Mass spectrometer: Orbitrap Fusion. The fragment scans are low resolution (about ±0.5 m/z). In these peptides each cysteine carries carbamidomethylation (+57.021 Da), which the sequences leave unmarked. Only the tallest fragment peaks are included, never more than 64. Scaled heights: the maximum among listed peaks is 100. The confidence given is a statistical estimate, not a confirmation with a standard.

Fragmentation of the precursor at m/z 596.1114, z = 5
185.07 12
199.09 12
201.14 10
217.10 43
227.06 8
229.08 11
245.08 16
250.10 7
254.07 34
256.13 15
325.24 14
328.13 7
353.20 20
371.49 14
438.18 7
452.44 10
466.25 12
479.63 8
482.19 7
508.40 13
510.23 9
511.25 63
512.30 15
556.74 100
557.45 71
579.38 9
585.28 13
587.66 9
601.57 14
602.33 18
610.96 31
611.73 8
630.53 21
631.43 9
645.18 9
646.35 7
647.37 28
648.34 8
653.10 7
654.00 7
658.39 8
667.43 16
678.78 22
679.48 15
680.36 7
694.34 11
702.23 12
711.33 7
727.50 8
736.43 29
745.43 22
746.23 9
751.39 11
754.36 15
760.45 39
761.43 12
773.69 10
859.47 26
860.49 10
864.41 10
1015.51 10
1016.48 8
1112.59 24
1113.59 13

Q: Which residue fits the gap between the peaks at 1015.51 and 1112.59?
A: The gap amounts to 97.08; the matching residue is proline (P) at residue mass 97.05.

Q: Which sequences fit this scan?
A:
1. EDSENK[+8.0142]DHAGEISSLPFPGVVLK[+8.0142]PAASR[+10.0083] | 0.99

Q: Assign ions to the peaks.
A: {"y1": 185.07, "a2": 217.10, "b2-H2O": 227.06, "b2": 245.08, "y2-H2O": 254.07, "y5^2": 256.13, "b8^2": 482.19, "y10^2": 508.40, "y5": 511.25, "y5 iso1": 512.30, "y11^2": 556.74, "b11^2": 610.96, "y12^2": 630.53, "y6": 647.37, "y6 iso1": 648.34, "b12^2": 667.43, "b6": 711.33, "b14-H2O^2": 745.43, "b14^2": 754.36, "y7": 760.45, "y7 iso1": 761.43, "y8": 859.47, "y8 iso1": 860.49, "y10": 1015.51, "y10 iso1": 1016.48, "y11": 1112.59, "y11 iso1": 1113.59}

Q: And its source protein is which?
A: FYN-binding protein 1 (FYB1, O15117), residues 243 to 270.

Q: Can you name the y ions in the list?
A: y1, y5, y6, y7, y8, y10, y11 and y12.

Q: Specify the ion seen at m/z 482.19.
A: The m/z 482.19 peak is b8^2, meaning the first 8 residues (EDSENKDH), charge 2+.

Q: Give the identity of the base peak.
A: You are looking at y11^2 at m/z 556.74, which corresponds to the last 11 residues (PGVVLKPAASR), charge 2+.